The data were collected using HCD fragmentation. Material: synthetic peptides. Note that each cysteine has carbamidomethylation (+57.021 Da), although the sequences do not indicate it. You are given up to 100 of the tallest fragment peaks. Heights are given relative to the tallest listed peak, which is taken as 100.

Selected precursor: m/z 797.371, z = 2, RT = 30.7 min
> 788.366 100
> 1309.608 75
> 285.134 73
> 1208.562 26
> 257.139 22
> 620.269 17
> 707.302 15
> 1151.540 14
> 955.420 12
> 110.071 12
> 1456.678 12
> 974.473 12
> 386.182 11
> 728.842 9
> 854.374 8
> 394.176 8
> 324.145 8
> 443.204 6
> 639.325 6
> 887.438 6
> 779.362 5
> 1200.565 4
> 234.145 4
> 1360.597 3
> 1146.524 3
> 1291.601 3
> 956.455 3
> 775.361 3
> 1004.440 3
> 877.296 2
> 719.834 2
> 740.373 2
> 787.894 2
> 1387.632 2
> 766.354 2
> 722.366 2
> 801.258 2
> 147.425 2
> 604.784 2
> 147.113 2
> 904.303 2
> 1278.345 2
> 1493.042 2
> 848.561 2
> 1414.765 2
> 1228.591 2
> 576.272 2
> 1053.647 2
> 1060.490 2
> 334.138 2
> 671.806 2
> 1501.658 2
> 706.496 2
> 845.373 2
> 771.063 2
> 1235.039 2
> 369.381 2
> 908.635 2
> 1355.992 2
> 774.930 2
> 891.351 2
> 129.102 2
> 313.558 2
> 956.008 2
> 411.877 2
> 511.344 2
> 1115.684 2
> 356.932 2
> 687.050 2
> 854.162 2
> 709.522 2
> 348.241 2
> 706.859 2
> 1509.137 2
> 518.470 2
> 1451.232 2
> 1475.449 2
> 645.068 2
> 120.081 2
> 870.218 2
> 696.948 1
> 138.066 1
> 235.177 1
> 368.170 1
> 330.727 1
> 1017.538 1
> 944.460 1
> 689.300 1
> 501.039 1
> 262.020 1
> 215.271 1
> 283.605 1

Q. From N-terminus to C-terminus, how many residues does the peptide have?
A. Residue count: 14.

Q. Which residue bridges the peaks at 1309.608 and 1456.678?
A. The interval measures 147.070 and matches phenylalanine (F), residue mass 147.068.

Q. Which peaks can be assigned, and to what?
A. 110.071 imm H | 120.081 imm F | 129.102 y1-H2O | 147.113 y1 | 234.145 y2 | 257.139 a2 | 285.134 b2 | 368.170 b3-H2O | 386.182 b3 | 394.176 y3 | 443.204 b4 | 576.272 y10²⁺ | 604.784 y11²⁺ | 620.269 y5 | 639.325 b6 | 707.302 y6 | 719.834 y13-H2O²⁺ | 722.366 b7-H2O | 728.842 y13²⁺ | 740.373 b7 | 788.366 parent-H2O²⁺ | 854.374 y7 | 887.438 b8 | 955.420 y8 | 956.455 b9-H2O | 974.473 b9 | 1151.540 y10 | 1200.565 b11 | 1208.562 y11 | 1291.601 y12-H2O | 1309.608 y12 | 1360.597 b12 | 1456.678 y13

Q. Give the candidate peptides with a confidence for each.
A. HFTGPVTFSPECSK, probability 0.99

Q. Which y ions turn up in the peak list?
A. y1, y2, y3, y5, y6, y7, y8, y10, y11, y12 and y13.

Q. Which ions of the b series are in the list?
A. b2, b3, b4, b6, b7, b8, b9, b11 and b12.

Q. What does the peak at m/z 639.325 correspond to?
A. What appears at m/z 639.325 is b6, namely the first 6 residues (HFTGPV), charge 1+.